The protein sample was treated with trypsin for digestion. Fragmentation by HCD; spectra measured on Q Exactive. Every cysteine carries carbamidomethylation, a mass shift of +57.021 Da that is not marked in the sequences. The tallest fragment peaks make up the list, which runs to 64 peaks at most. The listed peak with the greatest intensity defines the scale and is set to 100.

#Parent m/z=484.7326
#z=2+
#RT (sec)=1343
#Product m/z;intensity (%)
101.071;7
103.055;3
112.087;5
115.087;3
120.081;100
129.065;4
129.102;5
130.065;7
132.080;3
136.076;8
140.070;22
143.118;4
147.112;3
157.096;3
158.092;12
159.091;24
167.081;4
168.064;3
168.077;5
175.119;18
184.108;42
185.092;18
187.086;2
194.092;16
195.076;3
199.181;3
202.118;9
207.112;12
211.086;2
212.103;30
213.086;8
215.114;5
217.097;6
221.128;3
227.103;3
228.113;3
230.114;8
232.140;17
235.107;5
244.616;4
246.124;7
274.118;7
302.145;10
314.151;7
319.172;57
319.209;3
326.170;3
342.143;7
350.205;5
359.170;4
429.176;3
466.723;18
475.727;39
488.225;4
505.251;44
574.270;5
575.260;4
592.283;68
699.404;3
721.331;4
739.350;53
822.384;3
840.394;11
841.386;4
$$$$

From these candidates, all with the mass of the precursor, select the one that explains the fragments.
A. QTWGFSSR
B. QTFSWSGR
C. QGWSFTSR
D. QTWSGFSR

Answer: B

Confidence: 0.99
Fragment ions: imm. F = 120.081; y5 = 592.283; y3 = 319.172; y6 = 739.350; y4 = 505.251; precursor-H2O²⁺ = 475.727; b2-H2O = 212.103; imm. W = 159.091; y1 = 175.119; y2 = 232.140; int(FS-CO) = 207.112; y1-NH3 = 158.092; y7 = 840.394; y3-NH3 = 302.145; a2 = 202.118; b2 = 230.114; b2-NH3 = 213.086; a1 = 101.071; int(SW) = 274.118; int(SW-CO) = 246.124; int(FS-H2O) = 217.097; int(FS) = 235.107; y5-H2O = 574.270; imm. R-NH3 = 112.087; y2-NH3 = 215.114; y5-NH3 = 575.260; b3-H2O = 359.170; y4-NH3²⁺ = 244.616; y4-NH3 = 488.225; y7-H2O = 822.384